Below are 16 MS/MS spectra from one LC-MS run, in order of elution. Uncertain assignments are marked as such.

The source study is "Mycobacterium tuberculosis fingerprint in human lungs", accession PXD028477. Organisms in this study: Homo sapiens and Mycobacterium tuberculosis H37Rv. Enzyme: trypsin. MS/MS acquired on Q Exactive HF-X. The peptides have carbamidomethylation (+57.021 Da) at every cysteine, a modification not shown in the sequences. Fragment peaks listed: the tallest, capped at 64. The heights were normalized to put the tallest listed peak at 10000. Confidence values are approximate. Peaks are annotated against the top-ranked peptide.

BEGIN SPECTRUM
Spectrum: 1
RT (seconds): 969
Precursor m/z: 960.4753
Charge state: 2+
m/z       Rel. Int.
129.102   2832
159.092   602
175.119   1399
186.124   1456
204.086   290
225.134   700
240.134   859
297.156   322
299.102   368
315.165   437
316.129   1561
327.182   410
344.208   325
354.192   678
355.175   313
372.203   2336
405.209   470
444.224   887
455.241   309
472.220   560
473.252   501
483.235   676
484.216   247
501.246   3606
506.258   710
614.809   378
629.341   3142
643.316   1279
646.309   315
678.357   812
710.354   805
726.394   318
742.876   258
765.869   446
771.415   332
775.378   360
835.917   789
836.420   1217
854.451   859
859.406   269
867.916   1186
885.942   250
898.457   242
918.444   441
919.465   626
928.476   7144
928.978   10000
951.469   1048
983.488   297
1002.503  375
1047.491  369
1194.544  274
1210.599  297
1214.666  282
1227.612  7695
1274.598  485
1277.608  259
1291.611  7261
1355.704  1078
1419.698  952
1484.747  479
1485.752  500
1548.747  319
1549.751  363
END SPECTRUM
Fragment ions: 175.119 y1 +R | 405.209 y3 +TE | 506.258 y4 +T | 643.316 y5 +H | 771.415 y6 +K | 918.444 y7 +M[Oxidation] | 1047.491 y8 +E | 1291.611 y10 +PF | 646.309 y10++ | 1419.698 y11 +K | 710.354 y11++ | 1548.747 y12 +E | 867.916 y13++ +W | 186.124 b2 +GK | 372.203 b3 +W | 501.246 b4 +E | 629.341 b5 +K | 726.394 b6 +P | 1002.503 b8 +FE | 854.451 y7-CH4SO | 983.488 y8-CH4SO | 1227.612 y10-CH4SO | 1355.704 y11-CH4SO | 678.357 y11-CH4SO++ | 1484.747 y12-CH4SO | 765.869 y12-H2O++ | 835.917 y13-CH4SO++ | 859.406 y13-NH3++ | 354.192 b3-H2O | 355.175 b3-NH3 | 483.235 b4-H2O | 484.216 b4-NH3 | 344.208 a3 | 473.252 a4 | 928.476 parent-CH4SO++ | 951.469 parent-H2O++ | 316.129 int. WE | 444.224 int. KWE | 159.092 immonium W | 836.420 y13-CH4SO++ M+1 | 928.978 parent-CH4SO++ M+1 | 1485.752 y12-CH4SO M+1 | 1549.751 y12 M+1
Interpretation: GKWEKPFEM[Oxidation]KHTTER, probability 99%
PTMs: oxidation on M9; Chemical formula: C85H130N24O25S; Observed mass: 1918.936 Da

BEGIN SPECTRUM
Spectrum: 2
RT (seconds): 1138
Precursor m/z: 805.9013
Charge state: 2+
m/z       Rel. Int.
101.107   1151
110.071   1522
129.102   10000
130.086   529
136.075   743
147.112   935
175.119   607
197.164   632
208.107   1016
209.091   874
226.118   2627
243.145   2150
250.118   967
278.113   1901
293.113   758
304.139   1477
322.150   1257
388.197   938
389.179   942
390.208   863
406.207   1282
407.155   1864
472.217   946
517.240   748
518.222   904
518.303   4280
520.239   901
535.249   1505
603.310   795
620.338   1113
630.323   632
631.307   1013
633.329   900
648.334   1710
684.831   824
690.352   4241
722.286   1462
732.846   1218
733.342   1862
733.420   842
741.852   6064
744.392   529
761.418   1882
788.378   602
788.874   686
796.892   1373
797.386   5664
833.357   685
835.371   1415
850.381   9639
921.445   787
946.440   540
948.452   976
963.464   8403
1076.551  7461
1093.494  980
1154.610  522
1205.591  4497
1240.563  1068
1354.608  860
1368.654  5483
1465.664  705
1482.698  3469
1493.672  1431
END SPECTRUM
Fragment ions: 147.112 y1 +K | 518.303 y4 +NTR | 633.329 y5 +D | 690.352 y6 +G | 850.381 y7 +C | 963.464 y8 +L | 1076.551 y9 +L | 1205.591 y10 +E | 1368.654 y11 +Y | 684.831 y11++ | 1482.698 y12 +N | 741.852 y12++ | 243.145 b2 +KN | 406.207 b3 +Y | 535.249 b4 +E | 648.334 b5 +L | 761.418 b6 +L | 921.445 b7 +C | 1093.494 b9 +GD | 732.846 b12++ +NTR | 129.102 y1-H2O | 130.086 y1-NH3 | 833.357 y7-NH3 | 946.440 y8-NH3 | 1465.664 y12-NH3 | 733.342 y12-NH3++ | 226.118 b2-NH3 | 388.197 b3-H2O | 389.179 b3-NH3 | 517.240 b4-H2O | 518.222 b4-NH3 | 630.323 b5-H2O | 631.307 b5-NH3 | 744.392 b6-NH3 | 101.107 a1 | 620.338 a5 | 733.420 a6 | 796.892 parent-H2O++ | 797.386 parent-NH3++ | 250.118 int. NY-CO | 278.113 int. NY | 293.113 int. YE | 407.155 int. NYE | 520.239 int. NYEL | 136.075 immonium Y
Interpretation: KNYELLCGDNTRK, probability 99%
PTMs: only the fixed ones; Chemical formula: C67H111N21O23S; Observed mass: 1609.788 Da

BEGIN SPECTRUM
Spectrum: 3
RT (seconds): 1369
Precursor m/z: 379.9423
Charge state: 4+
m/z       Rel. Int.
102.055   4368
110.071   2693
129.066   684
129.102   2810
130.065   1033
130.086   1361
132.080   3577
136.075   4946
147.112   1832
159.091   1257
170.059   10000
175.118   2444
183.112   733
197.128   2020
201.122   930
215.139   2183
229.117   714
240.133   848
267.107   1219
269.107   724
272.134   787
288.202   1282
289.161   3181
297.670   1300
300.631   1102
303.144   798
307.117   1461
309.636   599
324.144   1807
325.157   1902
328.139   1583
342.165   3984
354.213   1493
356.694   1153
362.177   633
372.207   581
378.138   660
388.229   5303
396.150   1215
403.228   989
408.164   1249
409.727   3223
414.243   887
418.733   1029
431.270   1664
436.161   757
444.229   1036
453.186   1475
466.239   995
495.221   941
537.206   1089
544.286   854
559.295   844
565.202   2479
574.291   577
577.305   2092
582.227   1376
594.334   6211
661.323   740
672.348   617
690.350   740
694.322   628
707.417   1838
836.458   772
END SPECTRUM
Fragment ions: 147.112 y1 +K | 431.270 y3 +RQ | 594.334 y4 +Y | 297.670 y4++ | 707.417 y5 +I | 354.213 y5++ | 836.458 y6 +E | 418.733 y6++ | 444.229 y10+++ | 324.144 b2 +WH | 453.186 b3 +E | 582.227 b4 +E | 129.102 y1-H2O | 130.086 y1-NH3 | 414.243 y3-NH3 | 577.305 y4-NH3 | 409.727 y6-H2O++ | 378.138 int. HEE-H2O | 396.150 int. HEE | 495.221 int. HEEV | 102.055 immonium E | 110.071 immonium H | 136.075 immonium Y | 159.091 immonium W
Interpretation: WHEEVEIYRQK, probability 99%
PTMs: none; Chemical formula: C69H101N19O20; Observed mass: 1515.740 Da

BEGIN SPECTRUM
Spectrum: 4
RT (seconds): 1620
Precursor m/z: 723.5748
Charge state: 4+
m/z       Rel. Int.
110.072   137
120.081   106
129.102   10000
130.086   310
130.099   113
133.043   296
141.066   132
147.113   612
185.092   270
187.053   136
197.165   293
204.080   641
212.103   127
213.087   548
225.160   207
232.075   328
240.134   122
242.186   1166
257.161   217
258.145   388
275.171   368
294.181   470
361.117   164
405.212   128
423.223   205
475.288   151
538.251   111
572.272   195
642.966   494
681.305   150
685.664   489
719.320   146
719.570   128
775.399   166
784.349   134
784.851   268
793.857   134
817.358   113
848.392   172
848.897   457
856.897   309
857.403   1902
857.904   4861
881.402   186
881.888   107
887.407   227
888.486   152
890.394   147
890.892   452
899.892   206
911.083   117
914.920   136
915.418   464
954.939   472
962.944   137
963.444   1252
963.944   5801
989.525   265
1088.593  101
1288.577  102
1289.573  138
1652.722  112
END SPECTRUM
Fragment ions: 147.113 y1 +K | 775.399 y6 | 888.486 y7 +L | 989.525 y8 +T | 1088.593 y9 +V | 887.407 y21+++ | 911.083 y22+++ +A | 232.075 b2 +CA | 361.117 b3 +E | 129.102 y1-H2O | 130.086 y1-NH3 | 257.161 y4-H2O++ | 133.043 a1 | 204.080 a2 | 719.320 parent-NH3++++ | 110.072 immonium H | 120.081 immonium F | 719.570 parent-NH3++++ M+1
Interpretation: CAEENCFMHHTEKEVTLEDRLDK, probability 90%
PTMs: only the fixed ones; Chemical formula: C119H187N35O43S3; Observed mass: 2890.270 Da

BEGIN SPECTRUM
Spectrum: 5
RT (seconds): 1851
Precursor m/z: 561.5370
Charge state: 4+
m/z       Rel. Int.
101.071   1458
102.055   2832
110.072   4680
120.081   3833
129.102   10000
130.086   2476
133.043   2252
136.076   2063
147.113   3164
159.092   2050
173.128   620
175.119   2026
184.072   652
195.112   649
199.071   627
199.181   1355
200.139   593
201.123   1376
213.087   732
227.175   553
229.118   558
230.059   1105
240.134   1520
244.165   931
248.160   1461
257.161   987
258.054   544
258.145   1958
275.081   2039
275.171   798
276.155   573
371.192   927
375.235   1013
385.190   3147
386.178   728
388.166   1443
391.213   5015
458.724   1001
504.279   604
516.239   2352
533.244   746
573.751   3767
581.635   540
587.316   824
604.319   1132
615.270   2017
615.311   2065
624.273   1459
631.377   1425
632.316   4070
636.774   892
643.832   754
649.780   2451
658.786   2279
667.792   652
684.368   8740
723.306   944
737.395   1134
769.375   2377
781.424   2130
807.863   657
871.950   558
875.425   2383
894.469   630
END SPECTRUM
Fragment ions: 147.113 y1 +K | 275.171 y2 +Q | 244.165 y4++ +VI | 631.377 y6 +GS | 643.832 y11++ | 871.950 y15++ | 581.635 y15+++ | 275.081 b2 +CN | 388.166 b3 +L | 129.102 y1-H2O | 130.086 y1-NH3 | 257.161 y2-H2O | 258.145 y2-NH3 | 258.054 b2-NH3 | 133.043 a1 | 101.071 immonium Q | 102.055 immonium E | 120.081 immonium F | 136.076 immonium Y
Interpretation: CNLLAEKQYGFCKGSVIQK, probability 90%
PTMs: only the fixed ones; Chemical formula: C98H159N27O29S2; Observed mass: 2242.119 Da

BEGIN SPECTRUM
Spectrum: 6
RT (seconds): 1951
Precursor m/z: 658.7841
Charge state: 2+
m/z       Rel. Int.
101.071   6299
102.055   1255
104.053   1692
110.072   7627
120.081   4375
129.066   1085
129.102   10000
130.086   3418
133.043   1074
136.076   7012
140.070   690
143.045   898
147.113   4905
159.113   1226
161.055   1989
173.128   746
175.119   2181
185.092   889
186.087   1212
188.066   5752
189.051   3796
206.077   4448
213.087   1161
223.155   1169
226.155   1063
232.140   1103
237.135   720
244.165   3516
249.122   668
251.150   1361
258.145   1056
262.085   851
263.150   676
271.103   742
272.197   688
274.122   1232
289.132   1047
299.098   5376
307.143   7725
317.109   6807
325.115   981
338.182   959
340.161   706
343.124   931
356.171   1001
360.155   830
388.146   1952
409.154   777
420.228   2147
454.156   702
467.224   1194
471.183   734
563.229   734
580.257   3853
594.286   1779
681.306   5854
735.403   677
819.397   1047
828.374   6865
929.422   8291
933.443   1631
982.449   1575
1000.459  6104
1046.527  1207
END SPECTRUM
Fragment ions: no ion series assigned
Interpretation: not identified
Observed mass: 1315.554 Da

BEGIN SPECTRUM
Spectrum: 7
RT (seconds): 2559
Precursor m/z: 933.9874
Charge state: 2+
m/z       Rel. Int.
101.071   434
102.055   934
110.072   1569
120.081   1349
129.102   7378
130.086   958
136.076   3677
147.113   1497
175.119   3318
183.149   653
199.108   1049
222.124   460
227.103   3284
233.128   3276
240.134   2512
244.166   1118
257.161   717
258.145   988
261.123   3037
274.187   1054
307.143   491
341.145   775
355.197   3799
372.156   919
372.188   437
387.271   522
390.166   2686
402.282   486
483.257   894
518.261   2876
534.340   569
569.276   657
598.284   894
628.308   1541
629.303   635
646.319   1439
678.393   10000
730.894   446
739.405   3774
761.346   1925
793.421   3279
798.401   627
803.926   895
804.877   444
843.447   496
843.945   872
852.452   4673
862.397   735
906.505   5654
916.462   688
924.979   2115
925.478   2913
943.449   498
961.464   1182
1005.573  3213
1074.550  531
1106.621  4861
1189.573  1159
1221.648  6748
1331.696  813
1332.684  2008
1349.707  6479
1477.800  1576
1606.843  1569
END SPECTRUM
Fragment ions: 175.119 y1 +R | 274.187 y2 +V | 387.271 y3 +I | 534.340 y4 +F | 678.393 y6 +GS | 793.421 y7 +D | 906.505 y8 +I | 1005.573 y9 +V | 1106.621 y10 +T | 1221.648 y11 +D | 1349.707 y12 +Q | 1477.800 y13 +K | 739.405 y13++ | 1606.843 y14 +E | 803.926 y14++ | 852.452 y15++ +P | 261.123 b2 +YP | 390.166 b3 +E | 518.261 b4 +K | 646.319 b5 +Q | 761.346 b6 +D | 862.397 b7 +T | 961.464 b8 +V | 1074.550 b9 +I | 1189.573 b10 +D | 257.161 y2-NH3 | 1331.696 y12-H2O | 1332.684 y12-NH3 | 730.894 y13-NH3++ | 843.447 y15-H2O++ | 843.945 y15-NH3++ | 372.156 b3-H2O | 628.308 b5-H2O | 943.449 b8-H2O | 233.128 a2 | 924.979 parent-H2O++ | 925.478 parent-NH3++ | 199.108 int. PE-CO | 227.103 int. PE | 240.134 int. EK-H2O | 258.145 int. EK | 355.197 int. PEK | 372.188 int. KQD | 483.257 int. PEKQ | 598.284 int. PEKQD | 101.071 immonium Q | 102.055 immonium E | 120.081 immonium F | 136.076 immonium Y
Interpretation: YPEKQDTVIDGSFIVR, probability 50%; YPEKQDTVLDGSFIVR, probability 50%
Observed mass: 1865.960 Da

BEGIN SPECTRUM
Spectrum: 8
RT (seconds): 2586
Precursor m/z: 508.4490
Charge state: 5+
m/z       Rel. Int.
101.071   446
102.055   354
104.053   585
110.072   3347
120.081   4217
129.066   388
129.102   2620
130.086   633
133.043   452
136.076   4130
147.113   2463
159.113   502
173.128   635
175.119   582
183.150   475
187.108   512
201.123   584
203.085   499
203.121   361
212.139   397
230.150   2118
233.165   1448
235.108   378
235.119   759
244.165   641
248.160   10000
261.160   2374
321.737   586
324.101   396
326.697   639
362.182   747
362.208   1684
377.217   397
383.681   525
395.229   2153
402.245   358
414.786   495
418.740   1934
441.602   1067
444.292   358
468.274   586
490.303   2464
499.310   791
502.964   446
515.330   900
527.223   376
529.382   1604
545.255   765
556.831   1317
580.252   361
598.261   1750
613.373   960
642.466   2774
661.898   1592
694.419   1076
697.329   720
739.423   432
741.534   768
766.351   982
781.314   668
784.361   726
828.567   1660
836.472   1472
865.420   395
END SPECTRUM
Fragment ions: 175.119 y1 +R | 444.292 y4 +VVA | 515.330 y5 +A | 326.697 y6++ +H | 739.423 y7 +S | 836.472 y8 +P | 418.740 y8++ | 468.274 y9++ +V | 545.255 b5 | 101.071 immonium Q | 102.055 immonium E | 104.053 immonium M | 110.072 immonium H | 133.043 immonium C(cam) | 136.076 immonium Y
Interpretation: KSVDDYQECYLAMVPSHAVVAR, probability 90%
PTMs: only the fixed ones; Chemical formula: C110H172N30O35S2; Observed mass: 2537.209 Da

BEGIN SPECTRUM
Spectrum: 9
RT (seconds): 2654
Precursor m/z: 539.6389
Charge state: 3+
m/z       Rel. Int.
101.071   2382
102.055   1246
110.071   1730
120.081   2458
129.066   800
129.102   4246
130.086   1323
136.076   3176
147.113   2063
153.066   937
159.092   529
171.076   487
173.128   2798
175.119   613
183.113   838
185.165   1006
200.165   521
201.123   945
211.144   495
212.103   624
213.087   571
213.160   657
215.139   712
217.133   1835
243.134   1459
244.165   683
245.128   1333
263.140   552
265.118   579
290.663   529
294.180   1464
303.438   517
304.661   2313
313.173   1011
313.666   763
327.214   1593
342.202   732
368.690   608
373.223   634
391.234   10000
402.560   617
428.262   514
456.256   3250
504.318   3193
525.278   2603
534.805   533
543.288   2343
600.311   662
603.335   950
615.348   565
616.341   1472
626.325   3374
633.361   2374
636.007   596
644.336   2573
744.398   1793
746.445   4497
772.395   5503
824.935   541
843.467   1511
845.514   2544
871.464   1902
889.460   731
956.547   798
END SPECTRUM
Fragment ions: 147.113 y1 +K | 294.180 y2 +F | 391.234 y3 +P | 504.318 y4 +L | 633.361 y5 +E | 746.445 y6 +L | 845.514 y7 +V | 327.214 b3 +RVA | 456.256 b4 +E | 543.288 b5 +S | 644.336 b6 +T | 772.395 b7 +Q | 871.464 b8 +V | 129.102 y1-H2O | 130.086 y1-NH3 | 373.223 y3-H2O | 615.348 y5-H2O | 956.547 y8-NH3 | 120.081 b2-NH3++ | 525.278 b5-H2O | 263.140 b5-H2O++ | 626.325 b6-H2O | 313.666 b6-H2O++ | 428.262 a4 | 616.341 a6 | 744.398 a7 | 843.467 a8 | 185.165 int. VL-CO | 211.144 int. LP | 213.160 int. VL | 215.139 int. LE-CO | 217.133 int. PF-CO | 243.134 int. LE | 245.128 int. PF | 342.202 int. VLE | 101.071 immonium Q | 102.055 immonium E
Interpretation: RVAESTQVLELPFK, probability 99%
PTMs: none; Chemical formula: C73H121N19O22; Observed mass: 1615.895 Da

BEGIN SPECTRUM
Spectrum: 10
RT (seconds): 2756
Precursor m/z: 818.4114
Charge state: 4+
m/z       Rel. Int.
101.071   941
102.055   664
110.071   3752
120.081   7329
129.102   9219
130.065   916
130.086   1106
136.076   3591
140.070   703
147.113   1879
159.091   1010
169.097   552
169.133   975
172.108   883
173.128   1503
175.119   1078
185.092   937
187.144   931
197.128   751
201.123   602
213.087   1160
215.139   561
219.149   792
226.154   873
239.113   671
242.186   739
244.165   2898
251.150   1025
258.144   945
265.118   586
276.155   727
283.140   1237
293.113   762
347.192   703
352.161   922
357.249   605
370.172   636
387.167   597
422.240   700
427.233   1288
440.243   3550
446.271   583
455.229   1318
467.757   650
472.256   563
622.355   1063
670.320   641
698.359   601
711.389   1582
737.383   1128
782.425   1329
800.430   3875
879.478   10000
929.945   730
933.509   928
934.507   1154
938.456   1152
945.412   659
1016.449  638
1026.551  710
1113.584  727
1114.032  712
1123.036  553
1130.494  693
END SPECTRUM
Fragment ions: 175.119 y1 +R | 711.389 y6 | 782.425 y7 +A | 879.478 y8 +P | 440.243 y8++ | 1026.551 y9 +F | 1113.584 y10 +S | 698.359 y13++ +PGQ | 293.113 b2 +YE | 945.412 b7 | 1016.449 b8 +A | 1130.494 b9 +N | 938.456 b16++ | 1123.036 b20++ | 347.192 y6-H2O++ | 670.320 b11-H2O++ | 929.945 b16-NH3++ | 1114.032 b20-H2O++ | 265.118 a2 | 169.097 int. PA | 185.092 int. SP | 251.150 int. HL | 283.140 int. PGQ | 370.172 int. SPGQ | 101.071 immonium Q | 102.055 immonium E | 110.071 immonium H | 120.081 immonium F | 136.076 immonium Y
Interpretation: YEIEHCLANKVGLNFSPGQSFPASQAHLR, probability 90%
PTMs: only the fixed ones; Chemical formula: C145H220N42O43S; Observed mass: 3269.616 Da

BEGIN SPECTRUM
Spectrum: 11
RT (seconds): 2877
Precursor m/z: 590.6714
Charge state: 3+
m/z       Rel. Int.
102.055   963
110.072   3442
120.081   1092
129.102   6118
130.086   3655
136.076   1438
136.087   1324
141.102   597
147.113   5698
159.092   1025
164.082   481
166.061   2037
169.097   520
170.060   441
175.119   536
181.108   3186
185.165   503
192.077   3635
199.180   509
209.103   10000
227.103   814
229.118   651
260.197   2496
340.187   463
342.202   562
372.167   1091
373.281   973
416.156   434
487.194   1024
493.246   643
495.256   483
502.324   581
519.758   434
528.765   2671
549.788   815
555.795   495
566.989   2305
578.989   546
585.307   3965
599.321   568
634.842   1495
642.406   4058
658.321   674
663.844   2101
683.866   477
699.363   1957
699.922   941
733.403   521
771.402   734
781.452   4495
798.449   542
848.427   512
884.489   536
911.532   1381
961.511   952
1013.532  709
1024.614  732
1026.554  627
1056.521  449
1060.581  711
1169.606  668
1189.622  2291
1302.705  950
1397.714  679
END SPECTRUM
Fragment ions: 147.113 y1 +K | 260.197 y2 +L | 373.281 y3 +L | 502.324 y4 +E | 1056.521 b9 | 528.765 b9++ | 1169.606 b10 +I | 585.307 b10++ | 634.842 b11++ +V | 1397.714 b12 +E | 699.363 b12++ | 129.102 y1-H2O | 130.086 y1-NH3 | 519.758 b9-H2O++ | 342.202 int. IVE | 102.055 immonium E
Interpretation: DEEEQILAKIVELLK, probability 90%
PTMs: none; Chemical formula: C79H136N18O27; Observed mass: 1768.992 Da

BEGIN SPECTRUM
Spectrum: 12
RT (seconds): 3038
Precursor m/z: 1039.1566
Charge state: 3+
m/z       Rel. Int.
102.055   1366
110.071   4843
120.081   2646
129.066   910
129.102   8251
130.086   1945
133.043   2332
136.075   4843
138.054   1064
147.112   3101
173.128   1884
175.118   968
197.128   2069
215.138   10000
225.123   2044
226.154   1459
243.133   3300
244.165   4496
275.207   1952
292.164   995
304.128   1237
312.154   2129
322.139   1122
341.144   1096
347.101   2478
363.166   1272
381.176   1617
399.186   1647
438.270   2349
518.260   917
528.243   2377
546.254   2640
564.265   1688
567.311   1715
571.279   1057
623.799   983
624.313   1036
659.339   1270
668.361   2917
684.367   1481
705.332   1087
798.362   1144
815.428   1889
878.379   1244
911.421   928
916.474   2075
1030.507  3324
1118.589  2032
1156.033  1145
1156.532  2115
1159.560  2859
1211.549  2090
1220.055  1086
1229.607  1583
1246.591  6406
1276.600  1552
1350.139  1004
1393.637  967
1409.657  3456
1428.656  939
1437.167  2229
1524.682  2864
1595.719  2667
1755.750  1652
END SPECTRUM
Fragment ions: 147.112 y1 +K | 275.207 y2 +K | 438.270 y3 +Y | 567.311 y4 +E | 668.361 y5 +T | 815.428 y6 +F | 916.474 y7 +T | 1159.560 y9 +EN | 1246.591 y10 +S | 623.799 y10++ | 1409.657 y11 +Y | 705.332 y11++ | 1524.682 y12 +D | 1595.719 y13 +A | 798.362 y13++ | 1755.750 y14 +C | 878.379 y14++ | 1156.033 y19++ | 1220.055 y20++ +Q | 1276.600 y21++ +I | 1350.139 y22++ +F | 1393.637 y23++ +S | 1437.167 y24++ +S | 243.133 b2 +EL | 564.265 b5 +SSF | 1118.589 b10 | 624.313 b11++ +E | 129.102 y1-H2O | 130.086 y1-NH3 | 571.279 y9-H2O++ | 1211.549 y20-NH3++ | 1428.656 y24-NH3++ | 225.123 b2-H2O | 312.154 b3-H2O | 399.186 b4-H2O | 546.254 b5-H2O | 659.339 b6-H2O | 1229.607 b11-H2O | 102.055 a1 | 215.138 a2 | 292.164 int. YK | 304.128 int. SSF-H2O | 322.139 int. SSF | 347.101 int. CAD | 363.166 int. NTF | 120.081 immonium F | 133.043 immonium C(cam) | 136.075 immonium Y | 1156.532 y19++ M+1
Interpretation: ELSSFIQKGQELCADYSENTFTEYKK, probability 99%
PTMs: only the fixed ones; Chemical formula: C137H207N33O48S; Observed mass: 3114.448 Da

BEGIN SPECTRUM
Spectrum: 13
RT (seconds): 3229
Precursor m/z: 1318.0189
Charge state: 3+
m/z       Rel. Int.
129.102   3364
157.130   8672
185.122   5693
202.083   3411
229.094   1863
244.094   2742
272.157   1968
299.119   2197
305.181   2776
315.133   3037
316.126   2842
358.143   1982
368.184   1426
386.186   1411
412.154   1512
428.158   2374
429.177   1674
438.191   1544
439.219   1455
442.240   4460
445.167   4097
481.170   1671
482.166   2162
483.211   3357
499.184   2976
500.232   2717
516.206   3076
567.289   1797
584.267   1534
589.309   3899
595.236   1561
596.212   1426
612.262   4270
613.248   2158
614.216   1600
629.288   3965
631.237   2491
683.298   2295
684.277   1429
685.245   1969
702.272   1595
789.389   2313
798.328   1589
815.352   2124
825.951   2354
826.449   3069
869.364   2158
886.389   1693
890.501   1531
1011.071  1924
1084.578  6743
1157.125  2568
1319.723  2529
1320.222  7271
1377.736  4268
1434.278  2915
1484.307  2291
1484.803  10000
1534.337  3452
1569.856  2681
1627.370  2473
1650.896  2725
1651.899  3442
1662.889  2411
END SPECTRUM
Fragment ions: 305.181 y3 +GTK | 442.240 y4 +H | 589.309 y5 +F | 789.389 y7 +AE | 1084.578 y10 +PVV | 1650.896 y15 | 825.951 y15++ | 1319.723 y25++ | 1484.307 y28++ +TLD | 272.157 b3 +AIS | 629.288 b6 +NNE | 815.352 b8 +AD | 886.389 b9 +A | 129.102 y1-H2O | 612.262 b6-NH3 | 683.298 b7-NH3 | 798.328 b8-NH3 | 869.364 b9-NH3 | 316.126 int. SNN | 445.167 int. SNNE | 826.449 y15++ M+1 | 1320.222 y25++ M+1 | 1651.899 y15 M+1
Interpretation: AISNNEADAVTLDGGLVYEAGLKPNNLKPVVAEFHGTK, probability 90%
PTMs: none; Chemical formula: C175H279N47O57; Observed mass: 3951.035 Da

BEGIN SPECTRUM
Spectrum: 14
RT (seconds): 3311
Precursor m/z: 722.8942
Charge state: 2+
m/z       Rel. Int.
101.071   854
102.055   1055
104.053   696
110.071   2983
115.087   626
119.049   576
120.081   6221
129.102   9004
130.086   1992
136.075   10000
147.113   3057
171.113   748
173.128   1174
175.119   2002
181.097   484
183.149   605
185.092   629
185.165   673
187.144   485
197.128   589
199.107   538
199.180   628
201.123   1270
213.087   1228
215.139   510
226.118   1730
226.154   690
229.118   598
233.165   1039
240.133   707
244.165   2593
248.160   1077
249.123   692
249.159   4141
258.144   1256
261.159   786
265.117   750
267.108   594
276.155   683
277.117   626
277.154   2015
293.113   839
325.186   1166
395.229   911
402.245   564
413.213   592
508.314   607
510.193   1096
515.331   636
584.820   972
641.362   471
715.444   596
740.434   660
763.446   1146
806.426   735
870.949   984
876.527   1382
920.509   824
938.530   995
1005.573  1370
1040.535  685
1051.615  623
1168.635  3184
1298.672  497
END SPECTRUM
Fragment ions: no ion series assigned
Interpretation: not identified
Observed mass: 1443.774 Da

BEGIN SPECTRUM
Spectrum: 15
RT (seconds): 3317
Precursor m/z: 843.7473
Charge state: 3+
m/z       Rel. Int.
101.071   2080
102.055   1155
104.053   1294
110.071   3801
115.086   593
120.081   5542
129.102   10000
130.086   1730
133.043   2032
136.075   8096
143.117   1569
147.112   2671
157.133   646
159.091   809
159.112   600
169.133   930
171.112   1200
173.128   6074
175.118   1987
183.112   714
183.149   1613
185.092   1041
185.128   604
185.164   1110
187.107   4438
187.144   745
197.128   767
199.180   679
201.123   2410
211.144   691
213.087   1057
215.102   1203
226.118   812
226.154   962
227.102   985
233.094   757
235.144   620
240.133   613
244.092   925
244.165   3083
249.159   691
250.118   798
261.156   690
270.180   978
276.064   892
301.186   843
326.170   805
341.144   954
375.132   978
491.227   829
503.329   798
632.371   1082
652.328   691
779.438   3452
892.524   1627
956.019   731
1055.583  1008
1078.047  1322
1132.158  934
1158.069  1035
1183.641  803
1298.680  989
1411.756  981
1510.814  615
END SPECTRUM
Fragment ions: 147.112 y1 +K | 503.329 y4 +LSR | 632.371 y5 +E | 779.438 y6 +F | 892.524 y7 +I | 1055.583 y8 +Y | 1183.641 y9 +Q | 1298.680 y10 +D | 1411.756 y11 +L | 1510.814 y12 +V | 956.019 y16++ | 1078.047 y18++ +DE | 1158.069 y19++ +C | 215.102 b2 +DV | 375.132 b3 +C | 129.102 y1-H2O | 130.086 y1-NH3 | 187.107 a2 | 101.071 immonium Q | 102.055 immonium E | 120.081 immonium F | 133.043 immonium C(cam) | 136.075 immonium Y
Interpretation: DVCDEGNTKVLDQYIFELSRK, probability 99%
PTMs: only the fixed ones; Chemical formula: C109H173N29O38S; Observed mass: 2528.220 Da

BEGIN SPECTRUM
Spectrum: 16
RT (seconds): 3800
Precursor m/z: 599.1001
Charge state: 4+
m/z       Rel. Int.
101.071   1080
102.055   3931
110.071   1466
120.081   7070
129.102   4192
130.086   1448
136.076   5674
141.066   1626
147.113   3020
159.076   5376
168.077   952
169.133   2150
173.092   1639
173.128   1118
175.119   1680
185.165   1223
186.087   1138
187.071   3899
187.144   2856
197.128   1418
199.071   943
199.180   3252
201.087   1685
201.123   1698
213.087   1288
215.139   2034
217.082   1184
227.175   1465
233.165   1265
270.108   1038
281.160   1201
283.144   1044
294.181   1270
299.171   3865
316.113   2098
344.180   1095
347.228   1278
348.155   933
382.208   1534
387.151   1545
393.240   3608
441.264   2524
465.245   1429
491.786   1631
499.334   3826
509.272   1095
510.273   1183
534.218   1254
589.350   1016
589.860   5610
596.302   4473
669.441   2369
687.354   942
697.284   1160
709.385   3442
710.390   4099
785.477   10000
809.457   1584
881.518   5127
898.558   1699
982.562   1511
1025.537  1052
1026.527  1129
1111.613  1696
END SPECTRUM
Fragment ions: 175.119 y1 +R | 499.334 y4 +PVK | 669.441 y6 +GI | 881.518 y8 +PD | 441.264 y8++ | 982.562 y9 +T | 491.786 y9++ | 1111.613 y10 +E | 227.175 b2 +LL | 199.180 a2 | 270.108 int. PDG | 344.180 int. TIE | 382.208 int. PVGQ | 101.071 immonium Q | 102.055 immonium E | 120.081 immonium F
Interpretation: LLPVGQTVFITIETPDGIPVKR, probability 90%
PTMs: none; Chemical formula: C111H185N27O31; Observed mass: 2392.371 Da